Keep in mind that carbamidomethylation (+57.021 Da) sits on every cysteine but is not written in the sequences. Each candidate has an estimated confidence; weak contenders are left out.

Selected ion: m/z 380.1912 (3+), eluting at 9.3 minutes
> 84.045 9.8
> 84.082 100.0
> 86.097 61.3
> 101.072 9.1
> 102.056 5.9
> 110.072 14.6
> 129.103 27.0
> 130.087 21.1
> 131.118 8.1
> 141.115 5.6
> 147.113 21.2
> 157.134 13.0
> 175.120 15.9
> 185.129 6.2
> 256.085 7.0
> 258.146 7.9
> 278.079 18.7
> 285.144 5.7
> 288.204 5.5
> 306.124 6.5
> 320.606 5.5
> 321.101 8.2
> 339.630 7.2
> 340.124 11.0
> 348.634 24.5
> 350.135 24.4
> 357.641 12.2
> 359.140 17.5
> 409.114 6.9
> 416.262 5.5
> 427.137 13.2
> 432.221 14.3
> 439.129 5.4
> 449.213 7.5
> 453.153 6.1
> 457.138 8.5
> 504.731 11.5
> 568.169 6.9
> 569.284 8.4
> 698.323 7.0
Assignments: 84.045: imm(E-H2O) | 86.097: imm(L/I) | 101.072: imm(Q) | 102.056: imm(E) | 110.072: imm(H) | 175.120: y1 | 285.144: y5++ | 432.221: y4 | 449.213: y8++ | 504.731: y9-NH3++ | 569.284: y5 | 698.323: y6
Peptide candidates:
1) LQAQEHGAER - firm, 99%
PTMs: none | Formula: C46H75N17O17 | Calculated monoisotopic mass: 1137.5527 Da | Error: -0.8 ppm | Matched intensity: 29% | Cleavages seen: 5 of 9 | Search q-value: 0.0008 | Source protein: Rab GTPase-binding effector protein 2 (RABEP2, Q9H5N1) | Position in protein: 432-441

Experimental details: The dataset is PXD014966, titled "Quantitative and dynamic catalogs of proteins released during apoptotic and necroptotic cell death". Organism: Homo sapiens. Sample conditions: treatment: vehicle (DMSO); time: 7 h; method: label-free. The enzyme used for digestion was trypsin. Acquired with HCD fragmentation.